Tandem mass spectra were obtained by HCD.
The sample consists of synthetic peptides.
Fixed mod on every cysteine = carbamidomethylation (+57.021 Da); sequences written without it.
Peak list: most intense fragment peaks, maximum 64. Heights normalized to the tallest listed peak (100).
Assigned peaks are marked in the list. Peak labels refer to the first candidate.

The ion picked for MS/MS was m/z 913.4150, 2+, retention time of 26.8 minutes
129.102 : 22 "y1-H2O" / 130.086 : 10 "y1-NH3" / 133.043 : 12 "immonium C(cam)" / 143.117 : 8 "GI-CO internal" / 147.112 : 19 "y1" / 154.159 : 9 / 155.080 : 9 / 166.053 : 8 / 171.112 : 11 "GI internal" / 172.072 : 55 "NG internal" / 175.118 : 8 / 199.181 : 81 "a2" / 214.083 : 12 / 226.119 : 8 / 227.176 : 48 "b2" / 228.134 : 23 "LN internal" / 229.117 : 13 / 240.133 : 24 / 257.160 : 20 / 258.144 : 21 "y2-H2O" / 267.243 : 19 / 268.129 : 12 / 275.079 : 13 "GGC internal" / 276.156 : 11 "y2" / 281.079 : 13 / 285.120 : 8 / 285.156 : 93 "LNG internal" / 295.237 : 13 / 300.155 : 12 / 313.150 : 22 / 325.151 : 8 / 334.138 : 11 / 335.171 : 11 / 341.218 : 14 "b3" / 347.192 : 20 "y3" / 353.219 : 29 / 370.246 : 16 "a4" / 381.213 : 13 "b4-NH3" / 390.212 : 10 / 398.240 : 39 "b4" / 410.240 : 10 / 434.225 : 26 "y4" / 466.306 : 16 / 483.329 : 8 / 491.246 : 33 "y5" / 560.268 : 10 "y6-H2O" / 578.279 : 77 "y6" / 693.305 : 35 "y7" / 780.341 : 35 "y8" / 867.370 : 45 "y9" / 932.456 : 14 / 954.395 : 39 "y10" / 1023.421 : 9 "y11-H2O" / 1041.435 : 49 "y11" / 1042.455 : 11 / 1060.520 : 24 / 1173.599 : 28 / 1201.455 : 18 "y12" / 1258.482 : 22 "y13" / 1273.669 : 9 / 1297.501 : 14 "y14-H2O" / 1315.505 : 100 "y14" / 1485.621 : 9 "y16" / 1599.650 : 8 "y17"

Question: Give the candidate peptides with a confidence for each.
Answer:
1) LLNGIGGCSSSSDSGSAEK: near certain, 99%

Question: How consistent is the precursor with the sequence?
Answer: Calc. m/z 913.4153, error -0.3 ppm.

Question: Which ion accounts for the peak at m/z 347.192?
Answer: m/z 347.192, ion y3, the last 3 residues (AEK), charge 1+.

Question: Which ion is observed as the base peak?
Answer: That peak, m/z 1315.505, is y14: the last 14 residues (GGCSSSSDSGSAEK), charge 1+.

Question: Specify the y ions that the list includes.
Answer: y1, y2, y3, y4, y5, y6, y7, y8, y9, y10, y11, y12, y13, y14, y16 and y17.